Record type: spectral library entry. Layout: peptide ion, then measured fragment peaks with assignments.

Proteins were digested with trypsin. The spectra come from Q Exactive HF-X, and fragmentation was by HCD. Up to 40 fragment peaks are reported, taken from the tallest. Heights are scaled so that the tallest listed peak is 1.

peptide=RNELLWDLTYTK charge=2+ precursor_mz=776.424
peak 101.0727 0.09; peak 120.0824 0.15; peak 129.1040 0.46 (y1-H2O); peak 130.0882 0.26 (y1-NH3); peak 136.0774 0.87 (Imm-Y);
peak 147.1145 0.63 (y1); peak 157.1102 0.09; peak 159.0936 0.11 (Imm-W); peak 217.1398 0.24; peak 230.1531 0.18 (y2-H2O);
peak 237.1257 0.11 (TY-CO internal); peak 248.1635 0.90 (y2); peak 265.1213 0.15 (TY internal); peak 300.9525 0.09; peak 312.1588 0.13;
peak 400.1982 0.13 (b3); peak 411.2291 0.45 (y3); peak 512.2781 0.28 (y4); peak 562.3065 0.16 (b9-H2O++); peak 571.3121 0.20 (b9++);
peak 625.3638 0.39 (y5); peak 626.3688 0.45 (b5); peak 703.3694 0.08 (b11++); peak 740.3882 0.13 (y6); peak 754.4120 0.09;
peak 758.4070 0.08; peak 767.4167 0.45 (prec-H2O++); peak 767.9147 0.56 (prec-NH3++); peak 812.4505 0.28 (b6); peak 926.4697 0.12 (y7);
peak 927.4792 1.00 (b7); peak 1040.5645 0.37 (b8); peak 1097.5891 0.12; peak 1113.6241 0.09 (a9); peak 1123.6062 0.25 (b9-H2O);
peak 1141.6136 0.46 (b9); peak 1182.5229 0.12; peak 1276.6869 0.19 (a10); peak 1304.6803 0.37 (b10); peak 1405.7307 0.16 (b11)
Posterior probability: 0.99

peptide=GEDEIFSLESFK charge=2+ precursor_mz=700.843
peak 102.0566 0.05 (Imm-E); peak 120.0823 0.13 (Imm-F); peak 129.1039 0.08 (y1-H2O); peak 130.0882 0.04 (y1-NH3); peak 141.0674 0.14;
peak 147.1147 0.10 (y1); peak 159.0785 0.27 (a2); peak 187.0736 0.36 (b2); peak 217.0841 0.08 (ES internal); peak 227.0688 0.04 (ED-H2O internal);
peak 230.1165 0.04; peak 243.1362 0.05 (EI internal); peak 245.0797 0.41 (ED internal); peak 251.1529 0.09; peak 255.1369 0.04;
peak 284.0901 0.07 (b3-H2O); peak 294.1849 0.08 (y2); peak 300.9410 0.04; peak 302.1016 0.32 (b3); peak 312.1588 0.04;
peak 330.1734 0.05; peak 358.1647 0.09 (DEI internal); peak 381.2174 0.22 (y3); peak 398.2239 0.07; peak 403.1504 0.08 (a4);
peak 413.1353 0.09 (b4-H2O); peak 431.1460 0.26 (b4); peak 492.2523 0.04 (y4-H2O); peak 498.2252 0.07; peak 499.2123 0.07;
peak 510.2623 0.14 (y4); peak 516.2356 0.12 (a5); peak 544.2339 0.06 (b5); peak 623.3482 0.12 (y5); peak 710.3802 0.38 (y6);
peak 839.4349 0.04 (y7-H2O); peak 857.4498 1.00 (y7); peak 970.5352 0.33 (y8); peak 1099.5760 0.09 (y9); peak 1214.6115 0.16 (y10)
Posterior probability: 0.99

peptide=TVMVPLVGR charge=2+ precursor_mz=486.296
peak 101.0725 0.04; peak 104.0546 0.04 (Imm-M); peak 120.0825 0.13; peak 129.1039 0.05; peak 136.0774 0.09;
peak 141.1040 0.03; peak 147.1145 0.04; peak 159.0938 0.04; peak 171.1151 0.02; peak 173.1306 1.00 (a2);
peak 175.1212 0.05 (y1); peak 199.1829 0.05; peak 201.1258 0.56 (b2); peak 203.1237 0.07 (VM-CO internal); peak 207.1142 0.04;
peak 215.1418 0.03; peak 231.1191 0.03 (VM internal); peak 232.1434 0.05 (y2); peak 235.1136 0.03; peak 271.1797 0.07 (y5++);
peak 287.1458 0.04; peak 300.1660 0.03; peak 303.2061 0.05; peak 319.1147 0.03; peak 332.1680 0.13 (b3);
peak 345.2285 0.05; peak 374.2447 0.07; peak 387.7335 0.04; peak 459.2516 0.03; peak 474.2726 0.08;
peak 475.2927 0.19; peak 541.3521 0.46 (y5); peak 545.3108 0.07; peak 640.4216 0.08 (y6); peak 643.3656 0.03;
peak 661.3746 0.46; peak 664.3397 0.04; peak 771.4640 0.32 (y7); peak 774.4599 0.35; peak 898.4519 0.03
Posterior probability: 0.98

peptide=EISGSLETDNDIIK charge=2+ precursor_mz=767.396
peak 129.1040 0.07 (y1-H2O); peak 130.0880 0.06 (y1-NH3); peak 145.0627 0.07 (SG internal); peak 147.1146 0.17 (y1); peak 173.1307 0.07 (IS-CO internal);
peak 197.1309 0.16; peak 201.1258 0.07 (IS internal); peak 204.1002 0.05; peak 214.0850 0.09 (SGS-H2O internal); peak 215.1417 1.00 (a2);
peak 225.1261 0.13 (b2-H2O); peak 232.0955 0.13 (SGS internal); peak 243.1368 0.30 (b2); peak 260.1997 0.11 (y2); peak 294.1484 0.07;
peak 312.1594 0.19 (b3-H2O); peak 327.1704 0.07; peak 330.1705 0.07 (b3); peak 351.1701 0.08; peak 369.1806 0.08 (b4-H2O);
peak 373.2859 0.06 (y3); peak 428.2184 0.04; peak 438.2037 0.21; peak 456.2142 0.20 (b5-H2O); peak 474.2254 0.10 (b5);
peak 488.3124 0.05 (y4); peak 551.2875 0.05; peak 602.3588 0.11 (y5); peak 651.3297 0.09; peak 717.3856 0.13 (y6);
peak 750.3989 0.12; peak 818.4346 0.42 (y7); peak 920.5162 0.08; peak 929.4677 0.11 (y8-H2O); peak 947.4791 0.49 (y8);
peak 1034.5494 0.13; peak 1060.5640 0.25 (y9); peak 1147.5958 0.12 (y10); peak 1204.6193 0.17 (y11); peak 1291.6525 0.41 (y12)
Posterior probability: 0.99